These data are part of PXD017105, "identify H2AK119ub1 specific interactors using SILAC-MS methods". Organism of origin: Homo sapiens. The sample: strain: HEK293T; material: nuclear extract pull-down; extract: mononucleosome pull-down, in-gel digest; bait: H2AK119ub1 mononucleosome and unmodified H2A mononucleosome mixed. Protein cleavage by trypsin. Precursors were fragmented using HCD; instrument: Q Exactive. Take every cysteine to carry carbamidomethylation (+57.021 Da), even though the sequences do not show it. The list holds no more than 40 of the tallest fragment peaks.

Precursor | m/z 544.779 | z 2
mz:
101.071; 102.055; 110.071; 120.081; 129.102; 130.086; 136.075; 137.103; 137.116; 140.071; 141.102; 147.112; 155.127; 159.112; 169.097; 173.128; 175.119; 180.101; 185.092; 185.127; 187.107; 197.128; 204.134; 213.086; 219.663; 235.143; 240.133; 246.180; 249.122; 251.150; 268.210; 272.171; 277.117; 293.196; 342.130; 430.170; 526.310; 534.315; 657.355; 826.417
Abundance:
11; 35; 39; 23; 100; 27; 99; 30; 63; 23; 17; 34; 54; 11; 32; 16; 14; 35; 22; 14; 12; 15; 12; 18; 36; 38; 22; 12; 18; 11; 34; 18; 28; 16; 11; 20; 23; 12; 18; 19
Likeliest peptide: VYYEHLEK[+8.0142], 0.45 or something else, 0.55
Explained peaks: 102.06 [Imm-E]; 110.07 [Imm-H]; 136.08 [Imm-Y]; 137.12 [y1-H2O]; 155.13 [y1]; 235.14 [a2]; 430.17 [int(YEH)]; 534.32 [y4]; 826.42 [y6]